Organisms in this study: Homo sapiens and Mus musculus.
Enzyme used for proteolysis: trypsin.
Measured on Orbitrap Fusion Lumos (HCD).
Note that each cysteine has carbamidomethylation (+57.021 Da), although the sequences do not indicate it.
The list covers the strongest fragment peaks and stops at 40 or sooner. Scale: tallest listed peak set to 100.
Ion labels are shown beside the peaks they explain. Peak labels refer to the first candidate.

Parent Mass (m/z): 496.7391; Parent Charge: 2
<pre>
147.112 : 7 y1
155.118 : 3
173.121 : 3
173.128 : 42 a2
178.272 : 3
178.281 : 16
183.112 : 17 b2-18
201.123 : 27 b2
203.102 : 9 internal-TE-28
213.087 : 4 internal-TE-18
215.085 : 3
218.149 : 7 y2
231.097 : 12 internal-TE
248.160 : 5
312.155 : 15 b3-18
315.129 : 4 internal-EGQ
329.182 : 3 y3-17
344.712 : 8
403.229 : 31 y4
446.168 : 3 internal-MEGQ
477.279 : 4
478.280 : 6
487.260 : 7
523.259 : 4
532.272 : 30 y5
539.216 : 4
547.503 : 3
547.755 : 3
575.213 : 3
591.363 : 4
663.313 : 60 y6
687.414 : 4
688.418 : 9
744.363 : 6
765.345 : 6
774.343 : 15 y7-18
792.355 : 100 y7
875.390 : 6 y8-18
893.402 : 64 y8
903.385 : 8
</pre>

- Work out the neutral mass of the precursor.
  Mass (neutral) 991.464 Da, computed as (m/z − 1.00728) × 2.

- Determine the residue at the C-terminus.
  Lysine, K.

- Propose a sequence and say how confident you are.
  1. VTEMEGQAK, 0.99